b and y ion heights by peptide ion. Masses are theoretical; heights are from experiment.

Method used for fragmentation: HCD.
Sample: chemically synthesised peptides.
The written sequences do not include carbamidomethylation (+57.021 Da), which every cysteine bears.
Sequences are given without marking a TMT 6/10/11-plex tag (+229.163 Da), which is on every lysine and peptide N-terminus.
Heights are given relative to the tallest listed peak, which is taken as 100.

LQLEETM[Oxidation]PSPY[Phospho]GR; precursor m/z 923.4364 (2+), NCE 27
175.12 / 19 [y1];
232.14 / 8 [y2];
343.25 / 68 [b1];
471.31 / 48 [b2];
572.22 / 46 [y4];
584.40 / 31 [b3];
659.25 / 7 [y5];
713.44 / 40 [b4];
756.31 / 100 [y6];
903.34 / 16 [y7];
943.53 / 28 [b6];
1004.39 / 23 [y8];
1090.57 / 55 [b7];
1133.43 / 13 [y9];
1262.48 / 8 [y10];
1274.65 / 20 [b9];
1375.56 / 13 [y11];
1503.62 / 6 [y12]

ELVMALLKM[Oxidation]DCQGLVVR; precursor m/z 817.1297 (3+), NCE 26
175.12 / 71 [y1];
274.19 / 11 [y2];
359.21 / 56 [b1];
373.26 / 8 [y3];
472.30 / 44 [b2];
486.34 / 3 [y4];
543.36 / 19 [y5];
571.37 / 53 [b3];
671.42 / 10 [y6];
678.94 / 65 [b8 2+];
702.41 / 37 [b4];
725.89 / 6 [y10 2+];
752.46 / 10 [b9 2+];
773.44 / 52 [b5];
782.43 / 13 [y11 2+];
809.97 / 47 [b10 2+];
831.45 / 100 [y7];
838.97 / 5 [y12 2+];
874.49 / 6 [y13 2+];
886.53 / 44 [b6];
889.98 / 3 [b11 2+];
940.01 / 15 [y14 2+];
946.48 / 24 [y8];
954.01 / 5 [b12 2+];
982.52 / 18 [b13 2+];
989.55 / 11 [y15 2+];
999.61 / 23 [b7];
1039.07 / 18 [b14 2+];
1046.09 / 13 [y16 2+];
1088.60 / 15 [b15 2+];
1093.51 / 6 [y9];
1138.14 / 13 [b16 2+];
1450.77 / 3 [y10]

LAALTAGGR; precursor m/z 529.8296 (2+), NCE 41
175.12 / 100 [y1];
232.14 / 6 [y2];
289.16 / 11 [y3];
343.25 / 61 [b1];
360.20 / 13 [y4];
414.29 / 60 [b2];
461.25 / 18 [y5];
485.33 / 93 [b3];
574.33 / 16 [y6];
598.41 / 65 [b4];
645.37 / 28 [y7];
699.46 / 38 [b5];
716.40 / 67 [y8];
770.50 / 15 [b6];
827.52 / 8 [b7]